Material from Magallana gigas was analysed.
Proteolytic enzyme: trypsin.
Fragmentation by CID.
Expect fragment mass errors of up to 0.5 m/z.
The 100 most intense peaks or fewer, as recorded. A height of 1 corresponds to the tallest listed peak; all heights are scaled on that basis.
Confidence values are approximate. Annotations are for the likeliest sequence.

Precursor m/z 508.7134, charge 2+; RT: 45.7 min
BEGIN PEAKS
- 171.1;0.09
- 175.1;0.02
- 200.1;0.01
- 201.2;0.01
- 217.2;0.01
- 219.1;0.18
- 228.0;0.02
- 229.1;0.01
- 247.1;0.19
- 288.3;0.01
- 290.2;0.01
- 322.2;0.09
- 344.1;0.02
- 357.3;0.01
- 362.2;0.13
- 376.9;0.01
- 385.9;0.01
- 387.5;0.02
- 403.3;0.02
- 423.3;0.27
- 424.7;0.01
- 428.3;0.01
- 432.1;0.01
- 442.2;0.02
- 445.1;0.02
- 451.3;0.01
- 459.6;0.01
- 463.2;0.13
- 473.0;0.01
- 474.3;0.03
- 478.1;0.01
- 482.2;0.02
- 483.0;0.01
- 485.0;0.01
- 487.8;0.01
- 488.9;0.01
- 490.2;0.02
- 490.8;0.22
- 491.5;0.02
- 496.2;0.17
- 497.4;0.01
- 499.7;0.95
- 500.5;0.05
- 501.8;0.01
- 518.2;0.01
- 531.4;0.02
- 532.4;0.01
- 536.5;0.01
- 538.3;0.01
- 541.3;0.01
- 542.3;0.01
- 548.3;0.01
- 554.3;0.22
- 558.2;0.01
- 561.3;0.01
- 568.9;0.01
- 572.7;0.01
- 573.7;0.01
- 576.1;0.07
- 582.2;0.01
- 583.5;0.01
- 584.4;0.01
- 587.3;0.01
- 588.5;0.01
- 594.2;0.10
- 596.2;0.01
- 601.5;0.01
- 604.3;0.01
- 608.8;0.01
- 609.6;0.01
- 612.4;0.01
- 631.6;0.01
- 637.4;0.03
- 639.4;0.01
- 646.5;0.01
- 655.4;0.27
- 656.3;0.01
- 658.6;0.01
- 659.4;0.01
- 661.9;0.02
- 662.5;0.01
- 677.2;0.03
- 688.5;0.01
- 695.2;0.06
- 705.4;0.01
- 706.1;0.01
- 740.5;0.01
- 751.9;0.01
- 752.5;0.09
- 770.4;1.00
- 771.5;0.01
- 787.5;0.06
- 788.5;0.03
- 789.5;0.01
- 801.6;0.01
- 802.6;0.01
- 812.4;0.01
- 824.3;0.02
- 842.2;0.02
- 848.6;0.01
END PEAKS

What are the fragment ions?
mz,ion
322.2,y2 +FR
423.3,y3 +T
554.3,y4 +M
655.4,y5 +T
770.4,y6 +D
247.1,b2 +DM
362.2,b3 +D
463.2,b4 +T
594.2,b5 +M
695.2,b6 +T
842.2,b7 +F
637.4,y5-18
442.2,y7-18^2
445.1,b4-18
576.1,b5-18
677.2,b6-18
824.3,b7-18
219.1,a2
499.7,precursor-18^2
656.3,y5 iso1
771.5,y6 iso1

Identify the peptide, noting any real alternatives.
DMDTMTFR (0.99)

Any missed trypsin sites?
Zero.